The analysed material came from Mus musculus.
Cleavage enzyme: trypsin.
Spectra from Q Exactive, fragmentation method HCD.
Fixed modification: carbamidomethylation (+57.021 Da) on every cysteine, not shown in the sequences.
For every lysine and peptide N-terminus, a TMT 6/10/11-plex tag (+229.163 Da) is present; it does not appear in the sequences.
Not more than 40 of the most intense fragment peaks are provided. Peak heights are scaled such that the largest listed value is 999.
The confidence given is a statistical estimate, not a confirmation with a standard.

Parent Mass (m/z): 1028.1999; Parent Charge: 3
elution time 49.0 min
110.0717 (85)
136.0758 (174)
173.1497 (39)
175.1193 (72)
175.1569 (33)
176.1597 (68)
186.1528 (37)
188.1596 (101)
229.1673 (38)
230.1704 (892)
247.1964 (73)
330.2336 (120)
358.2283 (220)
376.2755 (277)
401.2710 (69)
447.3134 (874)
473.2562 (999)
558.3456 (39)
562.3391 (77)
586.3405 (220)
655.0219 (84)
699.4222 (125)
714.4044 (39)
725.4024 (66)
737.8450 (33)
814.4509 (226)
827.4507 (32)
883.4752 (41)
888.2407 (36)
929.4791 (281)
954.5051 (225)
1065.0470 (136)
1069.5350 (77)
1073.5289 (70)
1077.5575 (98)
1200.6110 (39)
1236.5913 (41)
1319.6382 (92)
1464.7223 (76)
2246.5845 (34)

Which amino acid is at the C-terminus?
Lysine, written K.

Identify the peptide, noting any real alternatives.
QDILDDSGYVSAYKN[Deamidated]AGTYDAK (prob. 99%)

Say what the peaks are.
376.2755 [y1+], 447.3134 [y2+], 562.3391 [y3+], 725.4024 [y4+], 883.4752 [y6+], 954.5051 [y7+], 1069.5350 [y8+], 1077.5575 [y16++], 358.2283 [b1+], 473.2562 [b2+], 586.3405 [b3+], 699.4222 [b4+], 814.4509 [b5+], 929.4791 [b6+], 1073.5289 [b8+], 1236.5913 [b9+], 1065.0470 [b15++], 330.2336 [a1+], 558.3456 [a3+], 136.0758 [imm. Y], 230.1704 [whole tag]

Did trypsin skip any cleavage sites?
Missed cleavages: 1; C-terminal to K14.

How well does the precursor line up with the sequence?
Theoretical m/z = 1028.1990, thus error = +0.9 ppm.

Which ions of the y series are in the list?
y1, y2, y3, y4, y6, y7, y8 and y16.